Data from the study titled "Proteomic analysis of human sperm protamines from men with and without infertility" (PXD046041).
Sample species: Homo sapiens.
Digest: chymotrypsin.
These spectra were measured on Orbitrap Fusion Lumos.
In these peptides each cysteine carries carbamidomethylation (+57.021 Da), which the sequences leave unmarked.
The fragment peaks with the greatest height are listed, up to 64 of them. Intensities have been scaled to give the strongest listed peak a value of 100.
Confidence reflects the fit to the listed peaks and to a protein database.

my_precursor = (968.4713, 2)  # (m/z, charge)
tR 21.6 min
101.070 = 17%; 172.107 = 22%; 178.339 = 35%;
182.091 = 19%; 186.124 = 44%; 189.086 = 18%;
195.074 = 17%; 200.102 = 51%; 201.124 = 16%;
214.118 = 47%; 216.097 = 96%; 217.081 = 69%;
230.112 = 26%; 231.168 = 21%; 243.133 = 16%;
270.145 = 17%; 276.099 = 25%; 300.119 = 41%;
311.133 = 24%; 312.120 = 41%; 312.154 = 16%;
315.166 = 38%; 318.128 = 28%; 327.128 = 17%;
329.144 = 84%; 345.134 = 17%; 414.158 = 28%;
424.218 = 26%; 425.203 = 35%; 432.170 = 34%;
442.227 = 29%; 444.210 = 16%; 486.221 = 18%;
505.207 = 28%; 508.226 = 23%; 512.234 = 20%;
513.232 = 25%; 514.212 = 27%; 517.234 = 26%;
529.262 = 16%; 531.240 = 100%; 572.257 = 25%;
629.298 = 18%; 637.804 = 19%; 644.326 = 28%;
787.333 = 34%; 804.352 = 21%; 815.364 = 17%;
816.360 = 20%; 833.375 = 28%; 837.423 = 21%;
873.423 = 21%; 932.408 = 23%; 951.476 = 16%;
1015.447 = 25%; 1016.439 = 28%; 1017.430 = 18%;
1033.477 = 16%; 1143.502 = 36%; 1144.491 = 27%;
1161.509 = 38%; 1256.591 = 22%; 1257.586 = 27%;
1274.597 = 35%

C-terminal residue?
L/I, leucine or isoleucine.

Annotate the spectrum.
216.097 -> internal-SQ, 329.144 -> b3, 217.081 -> internal-SE, 200.102 -> b2, 214.118 -> internal-NV, 186.124 -> internal-NV-CO, 300.119 -> internal-SET-H2O, 312.120 -> b3-NH3, 1161.509 -> b10, 315.166 -> internal-TNV, 1143.502 -> b10-H2O, 1274.597 -> b11, 425.203 -> b4-NH3, 432.170 -> internal-SETN, 787.333 -> b7-NH3, 442.227 -> b4, 644.326 -> y6-H2O, 318.128 -> internal-SET, 505.207 -> internal-QM[Oxidation]QT, 1016.439 -> b9-NH3, 1144.491 -> b10-NH3, 1257.586 -> b11-NH3, 230.112 -> internal-QT, 424.218 -> b4-H2O, 276.099 -> internal-QM[Oxidation], 1015.447 -> b9-H2O, 311.133 -> b3-H2O, 932.408 -> b8, 172.107 -> a2, 1256.591 -> b11-H2O, 804.352 -> b7, 231.168 -> y2, 512.234 -> b5-NH3, 182.091 -> b2-H2O, 189.086 -> internal-SE-CO, 101.070 -> a1, 243.133 -> internal-EL, 444.210 -> internal-ETNV, 201.124 -> internal-LS, 529.262 -> b5

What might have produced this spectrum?
  QAELSQM[Oxidation]QTQISETNVI (prob. 99%)

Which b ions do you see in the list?
b2, b3, b4, b5, b7, b8, b10 and b11.

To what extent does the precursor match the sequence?
From the calculated m/z, 968.4700, an error of +1.3 ppm follows.

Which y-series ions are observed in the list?
y2.

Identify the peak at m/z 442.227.
Identity of m/z 442.227: b4 - the first 4 residues (QAEL), charge 1+.